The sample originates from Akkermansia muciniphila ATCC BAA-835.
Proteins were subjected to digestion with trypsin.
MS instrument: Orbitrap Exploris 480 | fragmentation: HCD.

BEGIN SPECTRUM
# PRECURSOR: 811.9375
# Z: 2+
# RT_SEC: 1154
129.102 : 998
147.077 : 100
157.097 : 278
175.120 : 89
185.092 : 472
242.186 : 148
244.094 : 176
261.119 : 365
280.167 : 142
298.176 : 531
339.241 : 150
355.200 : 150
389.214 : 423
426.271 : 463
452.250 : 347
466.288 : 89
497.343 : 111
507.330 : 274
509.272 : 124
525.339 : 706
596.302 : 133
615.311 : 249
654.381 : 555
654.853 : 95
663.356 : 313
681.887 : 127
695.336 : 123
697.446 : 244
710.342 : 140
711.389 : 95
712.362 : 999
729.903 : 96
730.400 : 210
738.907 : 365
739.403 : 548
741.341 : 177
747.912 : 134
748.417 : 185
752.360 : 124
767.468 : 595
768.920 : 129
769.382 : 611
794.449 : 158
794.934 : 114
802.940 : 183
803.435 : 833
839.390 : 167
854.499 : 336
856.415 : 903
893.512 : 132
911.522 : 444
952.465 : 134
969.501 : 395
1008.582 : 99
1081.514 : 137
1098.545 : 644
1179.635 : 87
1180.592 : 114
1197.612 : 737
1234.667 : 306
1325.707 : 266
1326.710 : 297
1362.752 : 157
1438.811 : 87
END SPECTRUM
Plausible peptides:
1. SPIKVEISGPPEKNQ | 0.90
Modifications: none
Theoretical neutral mass: 1621.8675 Da
Precursor mass error: -4.4 ppm
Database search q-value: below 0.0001
Source protein: MscS Mechanosensitive ion channel (Amuc_1320, B2UKM1)
Annotation: y1 = 147.077, a2 = 157.097, b2 = 185.092, internal-IK = 242.186, y2-NH3 = 244.094, y2 = 261.119, b3-H2O = 280.167, b3 = 298.176, internal-PIK = 339.241, internal-PEK = 355.200, y3 = 389.214, b4 = 426.271, internal-PPEK = 452.250, a5 = 497.343, b5-H2O = 507.330, b5 = 525.339, y5 = 615.311, b6 = 654.381, y12²⁺ = 663.356, b13²⁺ = 681.887, y6-NH3 = 695.336, y13-NH3²⁺ = 711.389, y6 = 712.362, b14-H2O²⁺ = 729.903, b14-NH3²⁺ = 730.400, b14²⁺ = 738.907, b14²⁺+i = 739.403, y7-NH3 = 752.360, b7 = 767.468, y7 = 769.382, precursor-H2O²⁺ = 802.940, precursor-NH3²⁺ = 803.435, y8-NH3 = 839.390, b8 = 854.499, y8 = 856.415, b9-H2O = 893.512, b9 = 911.522, y9-NH3 = 952.465, y9 = 969.501, b10 = 1008.582, y10-NH3 = 1081.514, y10 = 1098.545, y11-NH3 = 1180.592, y11 = 1197.612, b12 = 1234.667, y12 = 1325.707, y12+i = 1326.710, b13 = 1362.752